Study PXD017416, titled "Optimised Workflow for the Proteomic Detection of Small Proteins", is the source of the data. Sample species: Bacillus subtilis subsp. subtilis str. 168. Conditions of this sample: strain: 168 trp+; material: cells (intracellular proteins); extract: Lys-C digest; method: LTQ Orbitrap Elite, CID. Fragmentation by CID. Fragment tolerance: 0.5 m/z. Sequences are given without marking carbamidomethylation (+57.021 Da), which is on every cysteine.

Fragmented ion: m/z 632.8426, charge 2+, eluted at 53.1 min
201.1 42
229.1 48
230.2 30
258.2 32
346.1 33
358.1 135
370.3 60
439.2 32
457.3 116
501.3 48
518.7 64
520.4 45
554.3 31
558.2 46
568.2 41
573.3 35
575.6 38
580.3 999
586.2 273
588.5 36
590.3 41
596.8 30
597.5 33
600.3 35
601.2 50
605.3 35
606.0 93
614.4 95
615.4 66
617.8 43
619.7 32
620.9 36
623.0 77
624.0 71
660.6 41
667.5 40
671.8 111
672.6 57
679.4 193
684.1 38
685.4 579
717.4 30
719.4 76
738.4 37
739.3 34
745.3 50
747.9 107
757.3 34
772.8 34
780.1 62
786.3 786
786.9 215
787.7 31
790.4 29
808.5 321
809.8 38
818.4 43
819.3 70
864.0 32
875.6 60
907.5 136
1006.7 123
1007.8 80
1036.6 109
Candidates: {"DIEVEVPIHLT": "99%"}
Molecular formula: C57H93N13O19; Precursor mass error: -0.3 ppm; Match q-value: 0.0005; From protein: General stress protein Ctc (ctc, P14194); Location: 98-108; Organism: Bacillus subtilis; Measured neutral mass: 1263.671 Da; Specificity: one end was not made by the enzyme; Residues the ladder does not order: D1-I2, P7-I8, H9-T11
Matched peaks: a2 = 201.1; b2 = 229.1; b3 = 358.1; y3 = 370.3; b4-H2O = 439.2; b4 = 457.3; b5-H2O = 568.2; y5 = 580.3; b5 = 586.2; y6 = 679.4; b6 = 685.4; y7-H2O = 790.4; y7 = 808.5; y8 = 907.5; y9 = 1036.6